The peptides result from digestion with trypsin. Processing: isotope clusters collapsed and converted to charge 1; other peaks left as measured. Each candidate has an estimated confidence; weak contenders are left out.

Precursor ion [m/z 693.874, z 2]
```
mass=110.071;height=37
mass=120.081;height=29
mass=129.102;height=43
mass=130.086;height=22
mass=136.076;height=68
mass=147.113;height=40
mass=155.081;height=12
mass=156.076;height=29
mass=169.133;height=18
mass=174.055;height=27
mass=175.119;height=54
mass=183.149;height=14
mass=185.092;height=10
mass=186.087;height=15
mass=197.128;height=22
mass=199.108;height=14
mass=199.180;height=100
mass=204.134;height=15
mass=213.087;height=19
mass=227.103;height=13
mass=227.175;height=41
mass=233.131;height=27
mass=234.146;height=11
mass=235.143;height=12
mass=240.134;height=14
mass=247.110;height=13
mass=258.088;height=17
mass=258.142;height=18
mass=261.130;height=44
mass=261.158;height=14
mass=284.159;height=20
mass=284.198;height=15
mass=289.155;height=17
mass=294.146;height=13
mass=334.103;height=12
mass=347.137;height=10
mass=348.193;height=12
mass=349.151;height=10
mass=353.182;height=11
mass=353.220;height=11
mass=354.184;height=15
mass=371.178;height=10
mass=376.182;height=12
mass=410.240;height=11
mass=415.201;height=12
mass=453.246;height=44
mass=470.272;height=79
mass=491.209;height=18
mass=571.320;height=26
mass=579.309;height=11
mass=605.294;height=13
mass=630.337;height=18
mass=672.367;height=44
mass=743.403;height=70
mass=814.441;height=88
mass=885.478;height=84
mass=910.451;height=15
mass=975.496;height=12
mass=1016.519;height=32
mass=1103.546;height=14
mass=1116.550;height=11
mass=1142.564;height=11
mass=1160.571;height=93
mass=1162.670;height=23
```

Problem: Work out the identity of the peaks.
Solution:
mz,ion
175.119,y_1
470.272,y_4
571.320,y_5
672.367,y_6
743.403,y_7
814.441,y_8
885.478,y_9
1016.519,y_10
1103.546,y_11
1160.571,y_12
227.175,b_2
284.198,b_3
453.246,y_4-NH3
1142.564,y_12-H2O
353.220,b_4-H2O
199.180,a_2
199.108,internal TP
240.134,internal LGS-H2O
258.142,internal LGS
347.137,internal GSMA

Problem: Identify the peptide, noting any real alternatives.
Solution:
  LLGSMAAATTPPTR: 99%

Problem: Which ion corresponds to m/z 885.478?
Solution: At m/z 885.478 the ion is y_9, which denotes the last 9 residues (AAATTPPTR), charge 1+.

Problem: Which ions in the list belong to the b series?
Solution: b2 and b3.

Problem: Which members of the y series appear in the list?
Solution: y1, y4, y5, y6, y7, y8, y9, y10, y11 and y12.